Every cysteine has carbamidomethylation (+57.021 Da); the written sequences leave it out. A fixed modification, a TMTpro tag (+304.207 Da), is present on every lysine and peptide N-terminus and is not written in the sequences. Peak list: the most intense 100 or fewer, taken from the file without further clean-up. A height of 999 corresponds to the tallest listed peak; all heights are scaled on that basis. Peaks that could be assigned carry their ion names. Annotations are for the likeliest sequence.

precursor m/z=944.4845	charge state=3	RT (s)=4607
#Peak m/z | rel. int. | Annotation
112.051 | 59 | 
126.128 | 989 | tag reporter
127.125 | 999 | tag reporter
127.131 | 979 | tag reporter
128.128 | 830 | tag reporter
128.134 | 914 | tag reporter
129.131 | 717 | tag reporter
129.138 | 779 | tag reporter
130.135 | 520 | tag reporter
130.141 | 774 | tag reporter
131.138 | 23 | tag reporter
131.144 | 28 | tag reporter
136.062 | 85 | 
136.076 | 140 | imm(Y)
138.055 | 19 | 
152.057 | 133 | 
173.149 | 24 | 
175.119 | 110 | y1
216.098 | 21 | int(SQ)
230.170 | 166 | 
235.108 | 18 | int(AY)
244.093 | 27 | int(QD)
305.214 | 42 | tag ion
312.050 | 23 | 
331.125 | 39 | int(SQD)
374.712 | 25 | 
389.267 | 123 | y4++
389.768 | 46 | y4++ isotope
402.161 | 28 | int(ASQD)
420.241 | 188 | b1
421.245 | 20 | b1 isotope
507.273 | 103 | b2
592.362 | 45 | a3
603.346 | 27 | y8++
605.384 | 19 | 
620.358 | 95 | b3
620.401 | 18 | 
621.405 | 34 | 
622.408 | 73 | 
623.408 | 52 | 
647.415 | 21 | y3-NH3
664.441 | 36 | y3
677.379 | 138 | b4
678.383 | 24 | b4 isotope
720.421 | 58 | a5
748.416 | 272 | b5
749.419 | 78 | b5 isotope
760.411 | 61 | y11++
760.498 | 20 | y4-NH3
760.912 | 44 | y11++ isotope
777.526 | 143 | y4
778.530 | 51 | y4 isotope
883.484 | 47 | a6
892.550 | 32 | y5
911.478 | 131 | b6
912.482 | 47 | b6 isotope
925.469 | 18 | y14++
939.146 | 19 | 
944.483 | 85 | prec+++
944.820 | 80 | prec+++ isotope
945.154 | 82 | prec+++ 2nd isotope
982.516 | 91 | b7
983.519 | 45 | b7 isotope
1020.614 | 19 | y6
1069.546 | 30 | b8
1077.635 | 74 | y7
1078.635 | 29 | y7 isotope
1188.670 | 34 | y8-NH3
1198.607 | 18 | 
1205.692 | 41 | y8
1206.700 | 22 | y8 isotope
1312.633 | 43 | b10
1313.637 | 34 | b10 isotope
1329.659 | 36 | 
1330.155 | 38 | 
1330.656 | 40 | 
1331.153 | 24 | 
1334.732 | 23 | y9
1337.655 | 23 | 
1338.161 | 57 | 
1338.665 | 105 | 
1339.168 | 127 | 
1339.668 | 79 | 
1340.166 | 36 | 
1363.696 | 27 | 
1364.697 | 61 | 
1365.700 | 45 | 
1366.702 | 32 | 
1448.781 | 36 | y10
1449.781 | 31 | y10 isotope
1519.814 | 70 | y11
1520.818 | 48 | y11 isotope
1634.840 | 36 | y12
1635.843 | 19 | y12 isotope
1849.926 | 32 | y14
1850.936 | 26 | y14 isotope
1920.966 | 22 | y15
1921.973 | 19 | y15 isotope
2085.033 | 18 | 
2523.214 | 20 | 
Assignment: DSLGAYASQDANEQGQDLGKR (confident, 99%)
Elemental formula: C106[13C]14H193N31[15N]4O43
Calculated monoisotopic mass: 2830.4343 Da
Mass error: -0.9 ppm
Intensity explained: 88%
Cleavages seen: 19 of 20
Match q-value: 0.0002
Protein: 182 kDa tankyrase-1-binding protein (TNKS1BP1, Q9C0C2)
Position in protein: 892-912
Taxon: Homo sapiens
Neutral mass: 2830.432 Da

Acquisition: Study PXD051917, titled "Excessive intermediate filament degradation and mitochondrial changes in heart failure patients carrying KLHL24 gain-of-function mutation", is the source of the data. Sample from Homo sapiens. Digestion of the proteins employed trypsin. Data were collected with HCD fragmentation on Orbitrap Exploris 480.